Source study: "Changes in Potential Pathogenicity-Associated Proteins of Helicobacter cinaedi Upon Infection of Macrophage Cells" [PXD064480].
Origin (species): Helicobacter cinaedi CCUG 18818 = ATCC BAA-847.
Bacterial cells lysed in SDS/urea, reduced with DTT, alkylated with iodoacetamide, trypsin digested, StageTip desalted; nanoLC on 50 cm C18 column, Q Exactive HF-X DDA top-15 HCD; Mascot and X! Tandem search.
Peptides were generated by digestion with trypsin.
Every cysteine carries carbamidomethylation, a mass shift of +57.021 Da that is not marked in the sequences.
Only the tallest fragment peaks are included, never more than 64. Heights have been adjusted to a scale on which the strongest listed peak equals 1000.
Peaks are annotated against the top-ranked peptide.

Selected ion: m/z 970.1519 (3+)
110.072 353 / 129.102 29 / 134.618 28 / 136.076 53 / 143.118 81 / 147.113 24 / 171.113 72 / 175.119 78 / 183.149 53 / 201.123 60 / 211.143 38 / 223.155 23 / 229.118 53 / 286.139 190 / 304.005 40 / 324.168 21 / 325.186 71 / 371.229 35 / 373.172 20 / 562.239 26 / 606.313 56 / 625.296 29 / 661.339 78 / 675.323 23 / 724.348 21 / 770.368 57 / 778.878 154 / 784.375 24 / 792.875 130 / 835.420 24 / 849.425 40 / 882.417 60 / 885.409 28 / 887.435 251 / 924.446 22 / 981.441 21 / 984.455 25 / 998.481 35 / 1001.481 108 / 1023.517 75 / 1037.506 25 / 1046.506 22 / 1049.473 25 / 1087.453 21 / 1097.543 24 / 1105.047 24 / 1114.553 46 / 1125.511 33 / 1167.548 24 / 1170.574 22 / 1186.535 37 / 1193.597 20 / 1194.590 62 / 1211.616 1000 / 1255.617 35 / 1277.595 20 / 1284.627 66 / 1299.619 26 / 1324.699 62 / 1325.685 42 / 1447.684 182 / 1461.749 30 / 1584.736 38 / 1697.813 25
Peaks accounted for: 175.119 is y1, 661.339 is y5, 887.435 is y7, 1001.481 is y8, 1114.553 is y9, 1211.616 is y10, 606.313 is y10^2+, 1324.699 is y11, 1461.749 is y12, 1105.047 is y18^2+, 1255.617 is y21^2+, 171.113 is b2, 286.139 is b3, 924.446 is b9, 1023.517 is b10, 1170.574 is b11, 1284.627 is b12, 1447.684 is b13, 724.348 is b13^2+, 1584.736 is b14, 792.875 is b14^2+, 1697.813 is b15, 849.425 is b15^2+, 984.455 is y8-NH3, 1097.543 is y9-NH3, 1193.597 is y10-H2O, 1194.590 is y10-NH3, 784.375 is b14-NH3^2+, 143.118 is a2, 183.149 is internal IP-CO, 201.123 is internal IS, 211.143 is internal IP, 229.118 is internal LD, 324.168 is internal VSH, 325.186 is internal PLN, 562.239 is internal FNYH, 110.072 is Imm-H, 136.076 is Imm-Y
Shortlist:
1. GLDISDVSHVFNYHIPLNPESYVHR 99%
Mods: none | Elemental formula: C132H194N36O39 | Calculated mass: 2907.4304 Da | Mass error: +1.2 ppm | Share of listed intensity explained: 80% | Bond coverage: 16 of 24 | Protein match: ATP-dependent RNA helicase (deaD, A0AAI8QGY4) | Location: 318-342 | Residues whose order the peaks leave open: G1-L2, S5-V7, S8-H9, P19-E20, S21-H24